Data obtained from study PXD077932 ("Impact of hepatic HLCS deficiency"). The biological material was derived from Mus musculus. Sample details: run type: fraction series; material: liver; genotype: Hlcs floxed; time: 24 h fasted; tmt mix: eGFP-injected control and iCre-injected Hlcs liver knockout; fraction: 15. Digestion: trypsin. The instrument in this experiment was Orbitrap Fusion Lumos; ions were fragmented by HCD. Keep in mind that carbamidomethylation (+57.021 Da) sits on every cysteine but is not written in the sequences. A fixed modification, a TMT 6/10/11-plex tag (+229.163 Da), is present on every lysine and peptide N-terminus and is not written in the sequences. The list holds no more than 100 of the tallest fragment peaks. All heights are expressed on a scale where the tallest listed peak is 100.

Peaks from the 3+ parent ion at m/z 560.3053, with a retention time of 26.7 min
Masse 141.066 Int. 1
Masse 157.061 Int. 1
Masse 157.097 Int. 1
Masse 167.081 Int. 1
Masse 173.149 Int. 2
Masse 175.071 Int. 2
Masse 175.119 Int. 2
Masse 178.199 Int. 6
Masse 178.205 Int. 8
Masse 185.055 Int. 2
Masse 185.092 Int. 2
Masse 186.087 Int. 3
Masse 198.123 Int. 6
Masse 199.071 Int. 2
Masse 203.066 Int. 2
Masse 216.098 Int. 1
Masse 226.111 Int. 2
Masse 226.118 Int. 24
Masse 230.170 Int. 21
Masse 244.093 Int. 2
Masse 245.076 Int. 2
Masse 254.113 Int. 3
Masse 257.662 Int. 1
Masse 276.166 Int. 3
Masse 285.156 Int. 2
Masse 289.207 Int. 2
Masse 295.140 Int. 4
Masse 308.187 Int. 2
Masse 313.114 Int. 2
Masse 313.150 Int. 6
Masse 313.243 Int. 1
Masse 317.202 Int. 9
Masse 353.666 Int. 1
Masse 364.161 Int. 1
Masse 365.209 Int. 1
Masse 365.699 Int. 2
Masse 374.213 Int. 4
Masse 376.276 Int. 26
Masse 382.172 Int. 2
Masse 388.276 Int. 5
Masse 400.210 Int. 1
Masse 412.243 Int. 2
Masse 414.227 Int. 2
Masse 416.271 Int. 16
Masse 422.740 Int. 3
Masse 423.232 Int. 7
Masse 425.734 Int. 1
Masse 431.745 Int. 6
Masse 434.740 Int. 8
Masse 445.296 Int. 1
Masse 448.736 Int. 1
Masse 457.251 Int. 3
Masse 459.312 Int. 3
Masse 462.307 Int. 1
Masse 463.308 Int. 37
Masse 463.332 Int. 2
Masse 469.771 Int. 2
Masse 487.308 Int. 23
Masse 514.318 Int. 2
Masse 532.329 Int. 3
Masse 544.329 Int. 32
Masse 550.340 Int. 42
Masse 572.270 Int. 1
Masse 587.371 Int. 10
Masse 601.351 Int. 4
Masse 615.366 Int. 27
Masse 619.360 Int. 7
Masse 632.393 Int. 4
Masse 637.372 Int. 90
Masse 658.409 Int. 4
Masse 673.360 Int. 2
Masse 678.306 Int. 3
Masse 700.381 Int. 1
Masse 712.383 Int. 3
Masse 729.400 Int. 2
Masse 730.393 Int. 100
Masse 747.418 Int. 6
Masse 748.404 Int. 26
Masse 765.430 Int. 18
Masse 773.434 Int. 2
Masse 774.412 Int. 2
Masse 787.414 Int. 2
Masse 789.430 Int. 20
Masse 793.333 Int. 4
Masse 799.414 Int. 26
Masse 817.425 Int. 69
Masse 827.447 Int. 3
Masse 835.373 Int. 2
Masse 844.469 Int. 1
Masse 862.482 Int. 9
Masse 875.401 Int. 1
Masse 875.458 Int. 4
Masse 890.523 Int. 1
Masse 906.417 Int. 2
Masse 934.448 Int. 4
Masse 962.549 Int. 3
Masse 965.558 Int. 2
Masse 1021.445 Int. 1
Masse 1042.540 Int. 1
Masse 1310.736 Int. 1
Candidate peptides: {"SVAGADSPQSSSK": 0.99}
Mods: only the fixed ones | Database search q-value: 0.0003 | Protein's organism: Mus musculus | Precursor neutral mass: 1677.894 Da
Interpreted peaks: 376.276 is y1, 463.308 is y2, 550.340 is y3, 637.372 is y4, 765.430 is y5, 862.482 is y6, 431.745 is y6 2+, 317.202 is b1, 416.271 is b2, 487.308 is b3, 544.329 is b4, 615.366 is b5, 730.393 is b6, 817.425 is b7, 1042.540 is b9, 445.296 is y2-H2O, 532.329 is y3-H2O, 619.360 is y4-H2O, 747.418 is y5-H2O, 748.404 is y5-NH3, 374.213 is y5-H2O 2+, 844.469 is y6-H2O, 422.740 is y6-H2O 2+, 423.232 is y6-NH3 2+, 712.383 is b6-H2O, 799.414 is b7-H2O, 289.207 is a1, 388.276 is a2, 459.312 is a3, 587.371 is a5, 789.430 is a7, 157.061 is internal SS-H2O, 157.097 is internal SP-CO, 167.081 is internal SP-H2O, 175.071 is internal SS, 185.055 is internal DS-H2O, 185.092 is internal SP, 198.123 is internal PQ-CO, 203.066 is internal DS, 216.098 is internal QS, 226.118 is internal PQ, 244.093 is internal GAD, 295.140 is internal SPQ-H2O, 313.150 is internal SPQ, 230.170 is tag ion